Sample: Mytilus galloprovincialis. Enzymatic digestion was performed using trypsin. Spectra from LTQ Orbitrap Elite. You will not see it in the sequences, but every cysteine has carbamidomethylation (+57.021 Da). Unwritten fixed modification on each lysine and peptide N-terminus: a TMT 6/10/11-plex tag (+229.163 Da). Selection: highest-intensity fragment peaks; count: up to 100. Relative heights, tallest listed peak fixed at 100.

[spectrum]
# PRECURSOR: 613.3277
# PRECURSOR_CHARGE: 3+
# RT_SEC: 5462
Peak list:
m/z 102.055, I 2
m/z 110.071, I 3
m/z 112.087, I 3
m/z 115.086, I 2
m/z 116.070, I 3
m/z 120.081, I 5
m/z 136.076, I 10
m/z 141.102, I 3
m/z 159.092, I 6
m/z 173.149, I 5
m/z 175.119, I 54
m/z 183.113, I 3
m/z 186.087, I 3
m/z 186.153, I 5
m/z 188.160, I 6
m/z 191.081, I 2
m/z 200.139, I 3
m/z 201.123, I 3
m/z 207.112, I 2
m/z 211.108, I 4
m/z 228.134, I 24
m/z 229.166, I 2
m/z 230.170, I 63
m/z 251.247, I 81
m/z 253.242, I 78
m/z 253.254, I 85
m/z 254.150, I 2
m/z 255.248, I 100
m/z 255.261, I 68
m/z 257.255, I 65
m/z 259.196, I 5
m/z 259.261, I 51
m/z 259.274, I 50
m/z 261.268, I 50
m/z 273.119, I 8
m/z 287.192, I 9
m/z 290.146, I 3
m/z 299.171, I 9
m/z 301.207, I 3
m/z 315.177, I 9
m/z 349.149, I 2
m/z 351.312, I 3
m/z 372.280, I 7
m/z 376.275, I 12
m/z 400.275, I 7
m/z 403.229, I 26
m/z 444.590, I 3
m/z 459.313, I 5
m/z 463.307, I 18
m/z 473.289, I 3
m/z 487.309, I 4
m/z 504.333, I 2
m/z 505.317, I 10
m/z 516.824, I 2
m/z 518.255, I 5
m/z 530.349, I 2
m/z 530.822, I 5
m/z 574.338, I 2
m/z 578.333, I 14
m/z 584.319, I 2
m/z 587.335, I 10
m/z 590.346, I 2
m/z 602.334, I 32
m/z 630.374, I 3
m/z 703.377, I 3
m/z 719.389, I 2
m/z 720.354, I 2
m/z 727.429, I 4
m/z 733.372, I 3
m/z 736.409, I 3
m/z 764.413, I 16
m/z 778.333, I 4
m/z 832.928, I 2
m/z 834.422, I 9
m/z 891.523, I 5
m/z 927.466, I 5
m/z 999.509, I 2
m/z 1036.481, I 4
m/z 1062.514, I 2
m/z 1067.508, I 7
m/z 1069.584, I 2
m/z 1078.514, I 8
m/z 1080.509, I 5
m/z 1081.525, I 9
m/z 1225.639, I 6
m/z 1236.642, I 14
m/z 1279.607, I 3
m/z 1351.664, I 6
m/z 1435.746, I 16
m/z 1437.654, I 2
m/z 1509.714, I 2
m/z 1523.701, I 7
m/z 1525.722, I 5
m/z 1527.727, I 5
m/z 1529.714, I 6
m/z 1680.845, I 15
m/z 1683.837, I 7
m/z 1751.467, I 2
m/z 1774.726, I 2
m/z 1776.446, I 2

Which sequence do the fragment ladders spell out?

In neutral form, the 3+ precursor at m/z 613.3277 has a mass of 1836.961 Da.

y series (read from the C-terminus; start 19.018, water plus a proton):
y1 175.119: +156.101 = R
y2 290.146: +115.027 = D
y3 403.229: +113.083 = L/I
y4 518.255: +115.026 = D
y6 778.333: +260.078 = perhaps E + M (order unknown)
y8 1236.642: +458.309 = perhaps K(+229.16) + T (order unknown)
y9 1351.664: +115.022 = a mass that would fit D
What remains between the final y ion and the whole peptide (MH+)? 486.30 = perhaps R + T, after taking off the terminal +229.16 (order unknown)

b ladder, read from the N-terminal end, beginning with a proton (1.007):
b1 287.192: +286.185 = G with the terminal +229.16
b2 400.275: +113.083 = L/I
b3 487.309: +87.034 = S
b4 602.334: +115.025 = a mass that would fit D
b5 703.377: +101.043 = T
b 1435.746: +732.369 = an open gap
From the final b ion to the full peptide (MH+, water subtracted): 384.21 = an open gap

Given the precursor mass, the b ion at 703.377 and the y ion at 778.333 break bonds that are 357.27 apart: K(+229.16)

Result: GLS<gap 115.025>TK<gap 260.078>DLDR, incomplete where a mass is shown. Mass does not tell L from I, so L stands for either.

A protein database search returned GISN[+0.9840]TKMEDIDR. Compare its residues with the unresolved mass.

N[+0.9840] accounts for the 115.025 gap (calc. 115.027).
ME accounts for the 260.078 gap (calc. 260.083).
The peptide's calculated mass is 1836.966 Da.

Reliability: very strong, 99%
Matched peaks: 102.055 (imm. E), 112.087 (imm. R-NH3), 175.119 (y(1)), 230.170 (intact tag), 259.196 (a(1)), 273.119 (y(2)-NH3), 287.192 (b(1)), 290.146 (y(2)), 372.280 (a(2)), 400.275 (b(2)), 403.229 (y(3)), 459.313 (a(3)), 487.309 (b(3)), 518.255 (y(4)), 530.822 (b(6)^2), 574.338 (a(4)), 584.319 (b(4)-H2O), 587.335 (b(7)-H2O^2), 602.334 (b(4)), 703.377 (b(5)), 778.333 (y(6)), 1236.642 (y(8)), 1351.664 (y(9)), 1435.746 (b(9))